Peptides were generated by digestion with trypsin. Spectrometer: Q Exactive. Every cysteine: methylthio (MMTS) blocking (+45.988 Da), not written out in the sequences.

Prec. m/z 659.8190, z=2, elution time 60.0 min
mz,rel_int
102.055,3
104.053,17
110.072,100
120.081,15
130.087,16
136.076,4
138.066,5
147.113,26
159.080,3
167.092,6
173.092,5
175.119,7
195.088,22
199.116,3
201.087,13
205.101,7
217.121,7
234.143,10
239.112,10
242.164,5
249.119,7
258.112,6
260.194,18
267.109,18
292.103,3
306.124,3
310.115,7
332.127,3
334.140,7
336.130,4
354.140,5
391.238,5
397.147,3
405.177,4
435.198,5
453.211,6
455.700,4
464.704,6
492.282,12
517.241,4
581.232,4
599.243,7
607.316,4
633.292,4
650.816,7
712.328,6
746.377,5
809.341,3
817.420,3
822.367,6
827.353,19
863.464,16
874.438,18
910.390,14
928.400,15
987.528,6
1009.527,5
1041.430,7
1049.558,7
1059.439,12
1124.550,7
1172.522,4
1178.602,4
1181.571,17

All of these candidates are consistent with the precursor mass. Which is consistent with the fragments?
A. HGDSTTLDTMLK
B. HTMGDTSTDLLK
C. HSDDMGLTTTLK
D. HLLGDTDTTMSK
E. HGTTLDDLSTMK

Chosen: A (HGDSTTLDTMLK). Matched fragment ions of the b and y series: 18 for A, 6 for B, 5 for C, 4 for D and 5 for E.

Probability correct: 0.99
What each peak is:
* 110.072 = Imm-H
* 147.113 = y1
* 195.088 = b2
* 827.353 = b8
* 260.194 = y2
* 104.053 = Imm-M
* 1181.571 = y11
* 130.087 = y1-NH3
* 928.400 = b9
* 910.390 = b9-H2O
* 492.282 = y4
* 1059.439 = b10
* 599.243 = b6
* 650.816 = parent-H2O(2+)
* 1124.550 = y10
* 310.115 = b3
* 1041.430 = b10-H2O
* 464.704 = b9(2+)
* 712.328 = b7
* 167.092 = a2
* 1009.527 = y9
* 391.238 = y3
* 581.232 = b6-H2O
* 455.700 = b9-H2O(2+)
* 405.177 = b8-H2O(2+)
* 1172.522 = b11
* 607.316 = y5
* 292.103 = b3-H2O
* 809.341 = b8-H2O
* 397.147 = b4